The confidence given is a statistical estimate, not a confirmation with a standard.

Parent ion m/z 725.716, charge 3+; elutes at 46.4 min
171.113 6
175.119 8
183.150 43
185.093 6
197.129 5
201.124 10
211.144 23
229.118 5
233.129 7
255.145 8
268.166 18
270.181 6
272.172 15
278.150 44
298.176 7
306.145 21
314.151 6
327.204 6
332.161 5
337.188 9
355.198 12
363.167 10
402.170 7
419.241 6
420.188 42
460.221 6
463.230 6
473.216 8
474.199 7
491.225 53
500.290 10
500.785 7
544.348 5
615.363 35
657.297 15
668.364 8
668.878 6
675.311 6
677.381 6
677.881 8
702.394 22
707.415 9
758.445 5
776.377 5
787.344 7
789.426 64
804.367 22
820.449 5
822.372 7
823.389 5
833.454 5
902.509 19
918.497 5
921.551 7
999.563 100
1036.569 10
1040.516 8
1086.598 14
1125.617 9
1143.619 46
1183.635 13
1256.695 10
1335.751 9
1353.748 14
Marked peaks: 175.119 y1 +R; 272.172 y2 +P; 419.241 y3 +F; 615.363 y5 +PV; 702.394 y6 +S; 789.426 y7 +S; 902.509 y8 +L; 999.563 y9 +P; 500.290 y9^2; 1086.598 y10 +S; 1143.619 y11 +G; 1256.695 y12 +L; 1353.748 y13 +P; 677.381 y13^2; 306.145 b2 +[+57.0215]-TF; 363.167 b3 +G; 420.188 b4 +G; 491.225 b5 +A; 675.311 b7 +PS; 822.372 b8 +F; 255.145 y2-NH3; 1125.617 y11-H2O; 1335.751 y13-H2O; 473.216 b5-H2O; 657.297 b7-H2O; 804.367 b8-H2O; 278.150 a2; 463.230 a5; 171.113 internal-LG; 183.150 internal-PL-CO; 185.093 internal-PS; 197.129 internal-PV; 201.124 internal-LS; 211.144 internal-PL; 268.166 internal-PLG; 298.176 internal-SPL; 314.151 internal-PSF-H2O; 332.161 internal-PSF; 355.198 internal-PLGS; 677.881 y13^2 M+1
Rank 1: [+57.0215]-TFGGAPSFPLGSPLSSPVFPR
Reliability: weak
Measured neutral mass: 2174.126 Da

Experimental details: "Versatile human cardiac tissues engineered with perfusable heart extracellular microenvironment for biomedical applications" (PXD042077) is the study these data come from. Sample origin: Sus scrofa domesticus. The protease used was trypsin. Recorded with HCD fragmentation (instrument: Q Exactive HF).